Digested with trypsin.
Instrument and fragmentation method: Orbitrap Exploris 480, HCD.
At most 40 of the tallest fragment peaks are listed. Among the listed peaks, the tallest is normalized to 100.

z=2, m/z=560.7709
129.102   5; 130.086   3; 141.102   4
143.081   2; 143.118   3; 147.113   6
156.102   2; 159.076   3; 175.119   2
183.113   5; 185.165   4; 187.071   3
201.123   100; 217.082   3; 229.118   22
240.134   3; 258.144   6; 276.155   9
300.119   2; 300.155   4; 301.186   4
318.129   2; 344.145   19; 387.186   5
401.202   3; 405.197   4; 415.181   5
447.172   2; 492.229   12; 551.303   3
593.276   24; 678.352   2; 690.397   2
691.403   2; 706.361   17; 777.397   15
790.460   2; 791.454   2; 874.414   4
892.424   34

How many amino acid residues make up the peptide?
10 residues in total.

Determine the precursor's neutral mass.
M = (m/z − 1.00728) × 2 = 1119.527 Da.

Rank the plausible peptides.
DLDALTSEEK, probability 0.99

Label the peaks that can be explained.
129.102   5 y1-H2O; 130.086   3 y1-NH3; 141.102   4 ?
143.081   2 ?; 143.118   3 ?; 147.113   6 y1
156.102   2 ?; 159.076   3 internal DA-CO; 175.119   2 ?
183.113   5 ?; 185.165   4 ?; 187.071   3 internal DA
201.123   100 a2; 217.082   3 internal SE; 229.118   22 b2
240.134   3 ?; 258.144   6 y2-H2O; 276.155   9 y2
300.119   2 internal TSE-H2O; 300.155   4 internal LDA; 301.186   4 ?
318.129   2 internal TSE; 344.145   19 b3; 387.186   5 y3-H2O
401.202   3 internal DALT; 405.197   4 y3; 415.181   5 b4
447.172   2 internal TSEE; 492.229   12 y4; 551.303   3 ?
593.276   24 y5; 678.352   2 ?; 690.397   2 ?
691.403   2 ?; 706.361   17 y6; 777.397   15 y7
790.460   2 ?; 791.454   2 ?; 874.414   4 y8-H2O
892.424   34 y8

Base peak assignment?
The ion a2 accounts for m/z 201.123: the first 2 residues (DL), charge 1+, minus CO.

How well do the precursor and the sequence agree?
Against the calculated m/z of 560.7721, the error is -2.1 ppm.

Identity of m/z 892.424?
The ion y8 accounts for m/z 892.424: the last 8 residues (DALTSEEK), charge 1+.

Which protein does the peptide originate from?
Sas10 C-terminal domain-containing protein (Mp_4g18120, A0AAF6BB54), residues 216 to 225 (not unique: other genes encoding it, 1).